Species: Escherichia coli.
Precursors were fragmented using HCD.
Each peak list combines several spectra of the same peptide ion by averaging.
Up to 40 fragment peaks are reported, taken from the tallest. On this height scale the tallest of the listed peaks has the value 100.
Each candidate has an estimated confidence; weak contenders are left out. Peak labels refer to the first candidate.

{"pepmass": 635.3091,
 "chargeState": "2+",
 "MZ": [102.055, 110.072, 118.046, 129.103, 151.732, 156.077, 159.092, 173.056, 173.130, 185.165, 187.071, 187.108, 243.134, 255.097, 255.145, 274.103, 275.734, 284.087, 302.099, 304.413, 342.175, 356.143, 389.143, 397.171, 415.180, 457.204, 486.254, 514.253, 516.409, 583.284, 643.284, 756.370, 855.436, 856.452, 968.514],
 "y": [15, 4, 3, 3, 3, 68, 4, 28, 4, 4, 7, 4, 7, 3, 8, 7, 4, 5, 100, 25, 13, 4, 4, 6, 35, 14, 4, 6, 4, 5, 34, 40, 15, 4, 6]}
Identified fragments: 102.055: immonium E | 110.072: immonium H | 156.077: y_1 | 159.092: immonium W | 173.056: b_2 | 187.071: internal-GE | 187.108: internal-SV | 243.134: internal-EL | 255.145: y_2 | 274.103: a_3 | 284.087: b_3-H2O | 302.099: b_3 | 342.175: y_3 | 389.143: internal-WDS | 397.171: b_4-H2O | 415.180: b_4 | 457.204: y_4 | 486.254: a_5 | 514.253: b_5 | 643.284: y_5 | 756.370: y_6 | 855.436: y_7 | 856.452: y_7 isotope | 968.514: y_8
Top candidate: DGELVIWDSVH
ID confidence: 99%
Modified residues: none
Chemical formula: C57H84N14O19
Bond coverage: 9 of 10
Stretches of unproven order: D1-G2